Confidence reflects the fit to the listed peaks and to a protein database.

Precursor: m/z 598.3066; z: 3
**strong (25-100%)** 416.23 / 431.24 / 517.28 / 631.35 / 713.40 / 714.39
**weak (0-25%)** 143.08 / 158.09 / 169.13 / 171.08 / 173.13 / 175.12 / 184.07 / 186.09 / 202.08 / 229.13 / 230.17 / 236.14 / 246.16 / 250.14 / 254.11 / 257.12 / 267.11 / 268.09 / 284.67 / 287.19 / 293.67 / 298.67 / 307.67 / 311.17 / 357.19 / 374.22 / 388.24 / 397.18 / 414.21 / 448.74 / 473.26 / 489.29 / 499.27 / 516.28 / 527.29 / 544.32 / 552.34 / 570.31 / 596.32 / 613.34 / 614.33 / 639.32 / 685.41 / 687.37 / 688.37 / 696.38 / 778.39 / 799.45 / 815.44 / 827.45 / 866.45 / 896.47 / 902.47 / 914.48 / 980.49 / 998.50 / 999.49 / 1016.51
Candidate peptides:
1. (tmt)-GETPVNSTM(ox)SIGQAR, 99%
Modifications: a TMT 6/10/11-plex tag on the N-terminus and oxidation on M9
Calculated mass: 1791.8988 Da
Error: -0.5 ppm
Cleavages seen: 14 of 14
Source protein: Guanine nucleotide-binding protein subunit gamma (Gng3, A6HZV1)
Organism: Rattus norvegicus
Neutral mass: 1791.898 Da
Matched peaks: y1-NH3 (158.09), y1 (175.12), int NS-H2O (184.07), int GQ (186.09), int NS (202.08), y2-NH3 (229.13), tag ion (230.17), y2 (246.16), int GQA (257.12), b1 (287.19), int PVN (311.17), y3-NH3 (357.19), y3 (374.22), a2 (388.24), y4-NH3 (414.21), b2 (416.23), y4 (431.24), a3 (489.29), b3-H2O (499.27), b3 (517.28), y5-NH3 (527.29), y5 (544.32), b4-H2O (596.32), y6-H2O (613.34), b4 (614.33), y6 (631.35), a5 (685.41), b5 (713.40), y7-CH4SO (714.39), y7 (778.39), a6 (799.45), y8-CH4SO (815.44), b6 (827.45), b7-H2O (896.47), y9-CH4SO (902.47), b7 (914.48), b8-NH3 (998.50), y10-CH4SO (1016.51)

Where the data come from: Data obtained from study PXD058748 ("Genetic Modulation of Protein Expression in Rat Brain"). Source organism: Rattus norvegicus. Experimental condition: material: whole brain. The protease here was trypsin. Spectra were acquired by HCD fragmentation; the instrument was Orbitrap Fusion.